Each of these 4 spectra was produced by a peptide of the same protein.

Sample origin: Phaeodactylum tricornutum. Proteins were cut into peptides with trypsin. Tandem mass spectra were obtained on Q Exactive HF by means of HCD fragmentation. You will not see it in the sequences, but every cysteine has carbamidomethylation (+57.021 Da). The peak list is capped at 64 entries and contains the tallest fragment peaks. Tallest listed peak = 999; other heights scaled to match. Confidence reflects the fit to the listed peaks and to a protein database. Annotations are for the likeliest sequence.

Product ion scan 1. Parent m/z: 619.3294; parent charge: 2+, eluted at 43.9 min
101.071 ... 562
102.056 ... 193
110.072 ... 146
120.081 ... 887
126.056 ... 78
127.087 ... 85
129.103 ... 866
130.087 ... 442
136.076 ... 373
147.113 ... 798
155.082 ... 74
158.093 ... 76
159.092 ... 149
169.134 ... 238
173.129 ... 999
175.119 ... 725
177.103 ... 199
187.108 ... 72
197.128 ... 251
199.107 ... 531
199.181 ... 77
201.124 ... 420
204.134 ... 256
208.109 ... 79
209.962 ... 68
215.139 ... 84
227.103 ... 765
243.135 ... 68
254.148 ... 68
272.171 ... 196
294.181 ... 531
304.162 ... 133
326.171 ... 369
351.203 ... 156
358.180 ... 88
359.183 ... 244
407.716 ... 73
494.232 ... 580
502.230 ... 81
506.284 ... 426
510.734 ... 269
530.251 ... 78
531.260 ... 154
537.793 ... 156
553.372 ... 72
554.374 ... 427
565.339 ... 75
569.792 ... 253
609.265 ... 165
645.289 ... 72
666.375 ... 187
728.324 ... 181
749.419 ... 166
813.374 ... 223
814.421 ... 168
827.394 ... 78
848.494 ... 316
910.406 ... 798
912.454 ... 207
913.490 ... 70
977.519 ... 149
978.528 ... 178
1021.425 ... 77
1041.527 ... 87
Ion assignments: 147.11 = y1, 294.18 = y2, 565.34 = y5, 666.38 = y6, 1041.53 = y9, 569.79 = y10 2+, 197.13 = b2, 326.17 = b3, 129.10 = y1-H2O, 130.09 = y1-NH3, 749.42 = y7-CH4SO, 537.79 = y10-CH4SO 2+, 827.39 = b8-H2O, 169.13 = a2, 645.29 = internal PEVM(+15.99)TA, 102.06 = immonium E, 120.08 = immonium F
Peptide: VPEVM(+15.99)TATVFK
How sure: confident, 99%
Could also be: none

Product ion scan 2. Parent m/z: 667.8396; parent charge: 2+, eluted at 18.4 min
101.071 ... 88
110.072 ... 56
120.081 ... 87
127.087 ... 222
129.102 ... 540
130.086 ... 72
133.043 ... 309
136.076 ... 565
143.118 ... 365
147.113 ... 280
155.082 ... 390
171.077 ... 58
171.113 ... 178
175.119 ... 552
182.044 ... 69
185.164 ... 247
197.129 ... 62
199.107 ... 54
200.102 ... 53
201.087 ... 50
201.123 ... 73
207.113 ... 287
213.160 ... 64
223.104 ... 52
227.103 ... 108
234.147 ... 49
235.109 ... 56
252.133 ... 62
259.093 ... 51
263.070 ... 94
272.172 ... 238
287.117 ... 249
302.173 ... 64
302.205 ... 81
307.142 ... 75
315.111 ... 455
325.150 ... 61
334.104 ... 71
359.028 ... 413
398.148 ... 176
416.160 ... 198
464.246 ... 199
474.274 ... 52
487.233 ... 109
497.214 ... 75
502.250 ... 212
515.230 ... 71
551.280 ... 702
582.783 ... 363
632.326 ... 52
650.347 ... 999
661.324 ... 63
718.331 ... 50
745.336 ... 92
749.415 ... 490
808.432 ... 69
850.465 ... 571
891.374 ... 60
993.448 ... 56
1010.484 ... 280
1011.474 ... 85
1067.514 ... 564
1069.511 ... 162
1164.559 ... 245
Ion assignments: 175.12 = y1, 464.25 = y4, 551.28 = y5, 650.35 = y6, 749.42 = y7, 850.47 = y8, 1010.48 = y9, 1067.51 = y10, 1164.56 = y11, 582.78 = y11 2+, 171.11 = b2, 143.12 = a2, 127.09 = internal PG-CO, 155.08 = internal PG, 201.12 = internal TV, 315.11 = internal PGC, 416.16 = internal PGCT, 515.23 = internal PGCTV, 133.04 = immonium C(cam)
Peptide: VAPGCTVVSTSTR
How sure: confident, 99%
Could also be: none

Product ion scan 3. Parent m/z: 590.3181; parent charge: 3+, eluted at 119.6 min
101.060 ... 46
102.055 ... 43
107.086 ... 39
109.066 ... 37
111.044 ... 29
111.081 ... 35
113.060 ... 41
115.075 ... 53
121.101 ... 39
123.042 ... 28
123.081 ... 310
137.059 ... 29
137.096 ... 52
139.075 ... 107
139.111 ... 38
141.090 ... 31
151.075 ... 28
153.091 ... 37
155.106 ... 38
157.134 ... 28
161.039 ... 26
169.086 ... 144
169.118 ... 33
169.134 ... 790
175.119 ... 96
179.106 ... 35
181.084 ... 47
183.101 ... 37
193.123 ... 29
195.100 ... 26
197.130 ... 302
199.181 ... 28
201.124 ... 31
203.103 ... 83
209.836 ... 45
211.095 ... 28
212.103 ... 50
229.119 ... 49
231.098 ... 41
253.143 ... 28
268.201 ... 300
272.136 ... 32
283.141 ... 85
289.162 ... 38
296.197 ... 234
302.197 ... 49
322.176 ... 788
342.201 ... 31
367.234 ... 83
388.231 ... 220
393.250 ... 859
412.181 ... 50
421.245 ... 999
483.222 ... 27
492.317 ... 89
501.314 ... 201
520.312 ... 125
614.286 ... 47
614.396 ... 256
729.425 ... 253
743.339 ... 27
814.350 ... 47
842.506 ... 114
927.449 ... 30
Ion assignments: 175.12 = y1, 289.16 = y2, 388.23 = y3, 501.31 = y4, 614.40 = y5, 729.43 = y6, 842.51 = y7, 231.10 = b2, 614.29 = b6, 814.35 = b8, 927.45 = b9, 272.14 = y2-NH3, 203.10 = a2, 102.06 = immonium E
Peptide: TETPNAEALLDLLVNR
How sure: confident, 99%
Could also be: none

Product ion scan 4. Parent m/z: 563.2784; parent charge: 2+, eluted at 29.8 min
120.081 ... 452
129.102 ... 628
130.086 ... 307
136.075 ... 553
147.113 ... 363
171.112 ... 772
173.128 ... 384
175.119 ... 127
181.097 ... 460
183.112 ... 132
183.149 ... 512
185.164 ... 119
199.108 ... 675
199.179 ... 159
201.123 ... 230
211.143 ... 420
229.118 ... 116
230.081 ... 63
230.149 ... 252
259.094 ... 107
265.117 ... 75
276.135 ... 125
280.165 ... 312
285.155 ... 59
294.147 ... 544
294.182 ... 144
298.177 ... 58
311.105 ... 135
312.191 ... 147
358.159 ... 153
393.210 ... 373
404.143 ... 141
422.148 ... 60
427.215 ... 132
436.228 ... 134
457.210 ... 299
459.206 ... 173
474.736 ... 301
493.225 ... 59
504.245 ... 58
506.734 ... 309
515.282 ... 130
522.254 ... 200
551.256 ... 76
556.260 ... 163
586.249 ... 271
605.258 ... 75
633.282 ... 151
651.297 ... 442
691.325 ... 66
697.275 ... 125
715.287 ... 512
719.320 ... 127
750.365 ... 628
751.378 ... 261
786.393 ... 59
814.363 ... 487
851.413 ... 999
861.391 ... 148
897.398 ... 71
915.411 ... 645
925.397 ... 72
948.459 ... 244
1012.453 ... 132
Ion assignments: 147.11 = y1, 294.15 = y2, 457.21 = y3, 586.25 = y4, 715.29 = y5, 814.36 = y6, 915.41 = y7, 1012.45 = y8, 506.73 = y8 2+, 211.14 = b2, 312.19 = b3, 129.10 = y1-H2O, 130.09 = y1-NH3, 230.15 = y2-CH4SO, 276.14 = y2-H2O, 393.21 = y3-CH4SO, 522.25 = y4-CH4SO, 651.30 = y5-CH4SO, 750.37 = y6-CH4SO, 851.41 = y7-CH4SO, 897.40 = y7-H2O, 948.46 = y8-CH4SO, 474.74 = y8-CH4SO 2+, 294.18 = b3-H2O, 183.15 = a2, 280.17 = internal PTV-H2O, 298.18 = internal PTV, 358.16 = internal VEE, 427.22 = internal PTVE, 459.21 = internal TVEE, 556.26 = internal PTVEE, 719.32 = internal PTVEEY, 136.08 = immonium Y
Peptide: LPTVEEYM(+15.99)K
How sure: confident, 99%
Could also be: none

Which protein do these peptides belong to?
Aconitate hydratase B (PHATRDRAFT_26290, B7FUR4).

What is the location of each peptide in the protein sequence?
TETPNAEALLDLLVNR (141-156), VPEVMTATVFK (268-278), VAPGCTVVSTSTR (892-904), LPTVEEYMK (933-941).

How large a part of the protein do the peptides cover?
They cover 5% of the protein, 49 of its 989 residues.